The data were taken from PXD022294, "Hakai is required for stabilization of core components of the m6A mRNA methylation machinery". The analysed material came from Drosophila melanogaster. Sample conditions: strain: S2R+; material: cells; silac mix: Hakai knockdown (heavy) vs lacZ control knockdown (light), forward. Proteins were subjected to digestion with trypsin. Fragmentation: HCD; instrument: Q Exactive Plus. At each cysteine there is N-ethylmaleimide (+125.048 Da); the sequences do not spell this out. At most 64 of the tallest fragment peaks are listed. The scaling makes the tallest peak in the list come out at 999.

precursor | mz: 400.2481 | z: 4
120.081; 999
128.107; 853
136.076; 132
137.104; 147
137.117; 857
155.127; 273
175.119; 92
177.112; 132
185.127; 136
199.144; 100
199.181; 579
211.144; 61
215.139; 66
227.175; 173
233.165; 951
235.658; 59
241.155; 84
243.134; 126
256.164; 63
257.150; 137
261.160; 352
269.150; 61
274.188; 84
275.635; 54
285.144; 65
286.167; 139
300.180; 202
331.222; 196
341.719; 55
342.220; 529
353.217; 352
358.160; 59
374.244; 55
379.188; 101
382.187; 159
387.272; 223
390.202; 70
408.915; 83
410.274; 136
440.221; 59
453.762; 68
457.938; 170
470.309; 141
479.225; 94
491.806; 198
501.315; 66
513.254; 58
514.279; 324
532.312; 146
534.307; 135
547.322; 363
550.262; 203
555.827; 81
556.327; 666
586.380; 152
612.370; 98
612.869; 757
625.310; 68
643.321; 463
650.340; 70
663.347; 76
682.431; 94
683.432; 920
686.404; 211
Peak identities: 120.081 = Imm-F, 136.076 = Imm-Y, 177.112 = y3++, 185.127 = y1, 199.181 = a2, 215.139 = int. LE-CO, 227.175 = b2, 233.165 = int. IF-CO, 243.134 = int. LE, 256.164 = y2, 261.160 = int. IF, 300.180 = int. YK[+8.0142], 331.222 = int. K[+8.0142]PP, 342.220 = y6++, 353.217 = y3, 374.244 = b3, 390.202 = int. FLE, 408.915 = y10+++, 410.274 = y7++, 457.938 = y11+++, 491.806 = y8++, 547.322 = y9-H2O++, 556.327 = y9++, 586.380 = y5, 612.869 = y10++, 683.432 = y6, 686.404 = y11++
Candidates, best first:
#1 IIFLEYK[+8.0142]PPK[+8.0142]PAR[+10.0083] (99%)
PTMs: a heavy SILAC label on K7, a heavy SILAC label on K10 and a heavy SILAC label on R13
Molecular formula: C59[13C]18H122N10[15N]8O17
Calculated monoisotopic mass: 1596.9602 Da
Precursor error: +1.9 ppm
Cleavages seen: 10 of 12
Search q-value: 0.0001
Protein: Dipeptidase B, isoform A (Dip-B, Q9VFQ9)
Location: 236-248